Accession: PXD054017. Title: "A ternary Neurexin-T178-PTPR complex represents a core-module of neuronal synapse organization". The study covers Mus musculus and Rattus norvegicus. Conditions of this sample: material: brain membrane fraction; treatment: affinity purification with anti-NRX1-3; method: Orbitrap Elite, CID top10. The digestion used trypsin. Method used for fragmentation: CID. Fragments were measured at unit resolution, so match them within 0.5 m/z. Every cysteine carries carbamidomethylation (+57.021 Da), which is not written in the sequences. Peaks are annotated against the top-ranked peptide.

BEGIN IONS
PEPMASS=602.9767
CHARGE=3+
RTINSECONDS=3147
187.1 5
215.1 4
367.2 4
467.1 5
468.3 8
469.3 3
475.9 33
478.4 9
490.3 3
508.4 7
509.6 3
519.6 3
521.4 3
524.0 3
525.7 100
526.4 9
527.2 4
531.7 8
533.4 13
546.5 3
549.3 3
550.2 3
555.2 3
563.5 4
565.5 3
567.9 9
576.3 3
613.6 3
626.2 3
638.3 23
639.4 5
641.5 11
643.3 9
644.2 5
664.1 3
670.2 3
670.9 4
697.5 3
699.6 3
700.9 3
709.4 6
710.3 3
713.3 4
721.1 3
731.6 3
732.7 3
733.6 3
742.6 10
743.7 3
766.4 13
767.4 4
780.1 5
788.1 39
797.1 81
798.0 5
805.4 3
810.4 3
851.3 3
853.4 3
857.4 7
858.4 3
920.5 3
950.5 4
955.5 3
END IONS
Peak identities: 367.2: y3 | 468.3: y4 | 638.3: y6 | 709.4: y7 | 766.4: y8 | 950.5: y10 | 475.9: y10^2 | 533.4: y11^2 | 641.5: y13^2 | 797.1: y16^2 | 215.1: b2 | 526.4: b5 | 742.6: b7 | 857.4: b8 | 788.1: y16-H2O^2 | 187.1: a2 | 469.3: y4 isotope | 527.2: b5 isotope | 639.4: y6 isotope | 710.3: y7 isotope | 743.7: b7 isotope | 767.4: y8 isotope | 858.4: b8 isotope
Match: TLPTLSEDPSGAGITGYK
Probability: 0.99
Other possibilities: n/a
Modifications: none; Formula: C79H127N19O29; Error: +2.0 ppm; Share of listed intensity explained: 54%; Cleavages seen: 9 of 17; From protein: Transient receptor potential cation channel subfamily V member 2 (Trpv2, Q9WTR1)